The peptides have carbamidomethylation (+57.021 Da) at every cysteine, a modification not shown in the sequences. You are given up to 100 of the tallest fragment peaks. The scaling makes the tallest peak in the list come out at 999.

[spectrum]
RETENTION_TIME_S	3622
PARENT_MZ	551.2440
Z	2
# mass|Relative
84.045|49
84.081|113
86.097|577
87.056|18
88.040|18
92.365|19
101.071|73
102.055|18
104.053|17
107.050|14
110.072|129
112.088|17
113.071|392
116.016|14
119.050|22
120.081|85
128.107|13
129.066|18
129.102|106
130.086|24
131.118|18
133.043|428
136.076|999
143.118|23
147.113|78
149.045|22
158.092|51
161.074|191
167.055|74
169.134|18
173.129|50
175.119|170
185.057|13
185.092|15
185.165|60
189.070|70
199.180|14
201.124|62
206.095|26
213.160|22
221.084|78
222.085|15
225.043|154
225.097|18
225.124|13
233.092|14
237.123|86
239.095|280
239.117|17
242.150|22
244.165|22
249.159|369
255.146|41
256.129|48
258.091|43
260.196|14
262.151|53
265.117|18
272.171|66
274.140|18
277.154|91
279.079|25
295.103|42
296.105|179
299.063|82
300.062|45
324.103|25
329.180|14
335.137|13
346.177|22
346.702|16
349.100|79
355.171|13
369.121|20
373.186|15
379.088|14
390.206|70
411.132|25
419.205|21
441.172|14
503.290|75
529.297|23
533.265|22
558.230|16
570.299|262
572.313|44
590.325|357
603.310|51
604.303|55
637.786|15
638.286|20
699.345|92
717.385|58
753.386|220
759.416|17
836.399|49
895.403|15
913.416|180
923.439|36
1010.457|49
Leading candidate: GMCYSLQSR
Estimated probability: 0.99
PTMs: only the fixed ones
Chemical formula: C44H72N14O15S2
Bonds covered: 7 of 8
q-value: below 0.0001
Labelled peaks: Q-NH3 immonium 84.045; L/I immonium 86.097; Q immonium 101.071; M immonium 104.053; R-NH3 immonium 112.088; C(cam) immonium 133.043; Y immonium 136.076; y1-NH3 158.092; a2 161.074; y1 175.119; b2 189.070; y2 262.151; SLQ internal 329.180; b3 349.100; y3-NH3 373.186; y3 390.206; CYS internal 411.132; y4 503.290; y5-H2O 572.313; y5 590.325; y6 753.386; y7-H2O 895.403; y7 913.416
Probably co-isolated: YLVTYSSHEPSNPR, 3+, precursor 550.60. Ions: y2 272.171; b2 277.154; y5 570.299; y6 699.345; y7 836.399; y9 1010.457

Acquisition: The biological source of the sample is Glycine max. Sample details: material: leaf; setting: growth chamber, vermiculite; time: 28 days after planting. The digesting enzyme was trypsin. Acquired on Q Exactive HF.